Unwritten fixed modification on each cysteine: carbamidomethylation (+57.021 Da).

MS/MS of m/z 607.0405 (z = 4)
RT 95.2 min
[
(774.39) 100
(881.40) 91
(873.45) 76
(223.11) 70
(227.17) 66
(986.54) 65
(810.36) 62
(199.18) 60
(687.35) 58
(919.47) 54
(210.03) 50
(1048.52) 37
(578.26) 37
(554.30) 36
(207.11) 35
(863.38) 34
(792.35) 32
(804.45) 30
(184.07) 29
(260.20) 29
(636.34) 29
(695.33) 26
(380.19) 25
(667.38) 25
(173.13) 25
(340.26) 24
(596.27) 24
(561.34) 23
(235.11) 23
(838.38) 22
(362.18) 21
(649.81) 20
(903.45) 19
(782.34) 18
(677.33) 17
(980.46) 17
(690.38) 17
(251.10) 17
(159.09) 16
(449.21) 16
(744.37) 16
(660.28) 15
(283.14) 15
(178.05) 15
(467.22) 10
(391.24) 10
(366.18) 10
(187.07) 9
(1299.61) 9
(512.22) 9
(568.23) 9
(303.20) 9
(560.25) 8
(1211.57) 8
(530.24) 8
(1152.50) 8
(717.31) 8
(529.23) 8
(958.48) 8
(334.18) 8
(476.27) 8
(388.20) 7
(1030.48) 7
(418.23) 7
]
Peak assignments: 260.20 = y2 +IK, 391.24 = y3 +M, 554.30 = y4 +Y, 667.38 = y5 +L, 804.45 = y6 +H, 919.47 = y7 +N[Deamidated], 1048.52 = y8 +E, 1211.57 = y9 +Y, 649.81 = y10 2+ +S, 380.19 = b3 +ELH, 467.22 = b4 +S, 596.27 = b5 +E, 695.33 = b6 +V, 810.36 = b7 +D, 881.40 = b8 +A, 980.46 = b9 +V, 362.18 = b3-H2O, 449.21 = b4-H2O, 578.26 = b5-H2O, 677.33 = b6-H2O, 792.35 = b7-H2O, 863.38 = b8-H2O, 334.18 = int(VFS), 366.18 = int(N[Deamidated]HL)
What it could be:
#1 ELHSEVDAVFSYEN[Deamidated]HLYMIK - 99%
PTMs: deamidation on N14; Error: +0.9 ppm; Intensity explained: 40%; Protein: Hemopexin (hpxa, A0A1S3PQV6); Protein's organism: Salmo salar; Order taken from the database: E1-H3, I19-K20

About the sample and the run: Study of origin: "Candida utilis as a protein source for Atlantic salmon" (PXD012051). Organism of origin: Salmo salar. Sample conditions: material: blood plasma. The sample was digested using trypsin. Recorded on Q Exactive.